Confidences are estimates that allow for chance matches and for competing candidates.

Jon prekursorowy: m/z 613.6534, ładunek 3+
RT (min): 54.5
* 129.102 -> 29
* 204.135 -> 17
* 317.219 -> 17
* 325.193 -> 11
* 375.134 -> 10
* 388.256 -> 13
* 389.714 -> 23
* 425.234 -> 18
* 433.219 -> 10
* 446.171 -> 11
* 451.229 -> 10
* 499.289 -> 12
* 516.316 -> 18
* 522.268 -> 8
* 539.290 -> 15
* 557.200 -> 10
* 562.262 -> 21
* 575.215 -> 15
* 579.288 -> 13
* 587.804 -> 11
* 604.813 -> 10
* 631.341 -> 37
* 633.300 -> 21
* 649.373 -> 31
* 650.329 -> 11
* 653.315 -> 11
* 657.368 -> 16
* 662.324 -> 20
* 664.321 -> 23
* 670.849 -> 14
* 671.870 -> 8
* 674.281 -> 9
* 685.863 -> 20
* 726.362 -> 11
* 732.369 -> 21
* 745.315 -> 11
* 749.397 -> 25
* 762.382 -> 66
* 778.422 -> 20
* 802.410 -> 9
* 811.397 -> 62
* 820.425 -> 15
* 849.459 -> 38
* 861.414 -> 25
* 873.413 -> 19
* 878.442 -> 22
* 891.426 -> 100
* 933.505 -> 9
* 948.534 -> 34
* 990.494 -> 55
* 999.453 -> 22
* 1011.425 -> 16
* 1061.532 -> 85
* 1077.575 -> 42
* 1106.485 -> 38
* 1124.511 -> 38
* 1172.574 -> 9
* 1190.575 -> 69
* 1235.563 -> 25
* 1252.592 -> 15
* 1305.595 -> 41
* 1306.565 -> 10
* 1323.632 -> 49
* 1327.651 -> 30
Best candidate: AKQALHEAVEMDQAIGK, very strong
Chemical formula: C78H131N23O26S | Bonds covered: 11 of 16 | Precursor neutral mass: 1837.938 Da | Order not fixed by the main ion series: A1-L5, G16-K17
Peak labels: 129.102 y1-H2O, 204.135 y2, 317.219 y3, 325.193 b6++, 375.134 MDQ internal, 388.256 y4, 389.714 b7++, 425.234 b8++, 446.171 MDQA internal, 451.229 ALHE internal, 499.289 y5-NH3, 516.316 y5, 522.268 y10-H2O++, 539.290 b10++, 604.813 b11++, 631.341 y6, 649.373 b6, 653.315 b12-H2O++, 662.324 b12++, 664.321 y12++, 762.382 y7, 778.422 b7, 849.459 b8, 873.413 y8-H2O, 891.426 y8, 948.534 b9, 990.494 y9, 1061.532 y10, 1077.575 b10, 1172.574 y11-H2O, 1190.575 y11, 1323.632 b12

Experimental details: Source species: Mus musculus. Sample details: strain: CBB6F1; material: mandible (dentary); genotype: wild type; treatment: post-mortem at 21 °C; time: 24 h post-mortem. Proteolysis: trypsin. The instrument was Q Exactive.